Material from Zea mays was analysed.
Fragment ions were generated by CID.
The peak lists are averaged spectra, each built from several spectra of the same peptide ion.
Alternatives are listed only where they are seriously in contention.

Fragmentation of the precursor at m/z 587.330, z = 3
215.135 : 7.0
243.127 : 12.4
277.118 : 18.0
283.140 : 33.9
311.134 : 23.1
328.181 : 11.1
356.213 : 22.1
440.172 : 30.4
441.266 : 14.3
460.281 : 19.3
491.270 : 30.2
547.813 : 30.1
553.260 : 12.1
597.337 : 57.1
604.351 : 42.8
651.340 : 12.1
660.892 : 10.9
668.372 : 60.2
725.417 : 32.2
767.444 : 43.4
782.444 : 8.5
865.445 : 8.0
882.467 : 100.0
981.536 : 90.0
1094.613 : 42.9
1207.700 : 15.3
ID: YFEIILVDVAHTAIR
Est. probability: 0.99
PTMs: none; Formula: C83H130N20O22; Calculated monoisotopic mass: 1758.9669 Da; Matched intensity: 99%; Backbone bonds with an ion: 10 of 14; Stretches of unproven order: Y1-F2, T12-R15
Matched peaks:
215.135 : 7.0 = int. EI-CO
243.127 : 12.4 = int. EI
277.118 : 18.0 = int. FE
283.140 : 33.9 = a2
311.134 : 23.1 = b2
328.181 : 11.1 = int. LVD
356.213 : 22.1 = int. EII
440.172 : 30.4 = b3
441.266 : 14.3 = int. ILVD
460.281 : 19.3 = y4
491.270 : 30.2 = y9++
547.813 : 30.1 = y10++
553.260 : 12.1 = b4
597.337 : 57.1 = y5
604.351 : 42.8 = y11++
651.340 : 12.1 = y6-NH3
660.892 : 10.9 = y12++
668.372 : 60.2 = y6
725.417 : 32.2 = y13++
767.444 : 43.4 = y7
782.444 : 8.5 = none
865.445 : 8.0 = y8-NH3
882.467 : 100.0 = y8
981.536 : 90.0 = y9
1094.613 : 42.9 = y10
1207.700 : 15.3 = y11